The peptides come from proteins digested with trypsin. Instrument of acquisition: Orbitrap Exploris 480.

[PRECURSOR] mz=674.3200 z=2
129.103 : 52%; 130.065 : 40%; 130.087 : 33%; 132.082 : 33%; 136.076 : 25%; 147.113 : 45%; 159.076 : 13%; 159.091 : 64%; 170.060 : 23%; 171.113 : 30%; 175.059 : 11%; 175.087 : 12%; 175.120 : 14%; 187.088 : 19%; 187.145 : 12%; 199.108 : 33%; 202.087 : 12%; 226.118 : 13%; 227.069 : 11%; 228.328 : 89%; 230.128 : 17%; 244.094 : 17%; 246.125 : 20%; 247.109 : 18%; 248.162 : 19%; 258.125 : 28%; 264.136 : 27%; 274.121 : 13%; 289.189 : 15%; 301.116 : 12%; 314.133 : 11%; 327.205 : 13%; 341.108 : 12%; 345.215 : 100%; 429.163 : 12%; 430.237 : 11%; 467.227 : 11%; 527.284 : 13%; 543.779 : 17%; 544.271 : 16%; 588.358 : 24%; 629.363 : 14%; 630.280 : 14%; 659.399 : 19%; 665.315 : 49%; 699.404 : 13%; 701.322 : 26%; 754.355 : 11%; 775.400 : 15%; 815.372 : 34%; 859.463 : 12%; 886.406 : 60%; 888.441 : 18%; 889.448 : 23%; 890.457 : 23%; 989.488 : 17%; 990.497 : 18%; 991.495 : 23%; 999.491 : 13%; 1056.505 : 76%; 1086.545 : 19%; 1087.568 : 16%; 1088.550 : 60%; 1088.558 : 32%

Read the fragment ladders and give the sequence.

The precursor, m/z 674.3200 with charge state 2+, has neutral mass 1346.625 Da.

Take water plus a proton (19.018) as the start and read the y series from the C-terminus:
y1 175.120: +156.102 = R
y3 467.227: +292.107 = possibly E + Y (order not shown)
y4 630.280: +163.053 = Y
y5 701.322: +71.042 = A
y6 815.372: +114.050 = N
y7 886.406: +71.034 = A
y8 999.491: +113.085 = L/I
y9 1056.505: +57.014 = G
Delta (MH+ - last y): 291.13 = possibly Q + Y (order not shown)

Combined: <gap 291.13>GLANAY<gap 292.107>R. These steps give only the mass of each gap. Any L could be I.

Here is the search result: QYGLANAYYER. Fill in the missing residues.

QY weighs 291.122, for the gap of 291.13.
YE weighs 292.106, for the gap of 292.107.
The peptide's calculated mass is 1346.626 Da.

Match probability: 99%
Identified fragments: y9 at 1056.505; y7 at 886.406; parent-H2O^2 at 665.315; y6 at 815.372; a2 at 264.136; y5 at 701.322; immonium Y at 136.076; y1 at 175.120; y4 at 630.280; y8 at 999.491; b2-H2O at 274.121; y3 at 467.227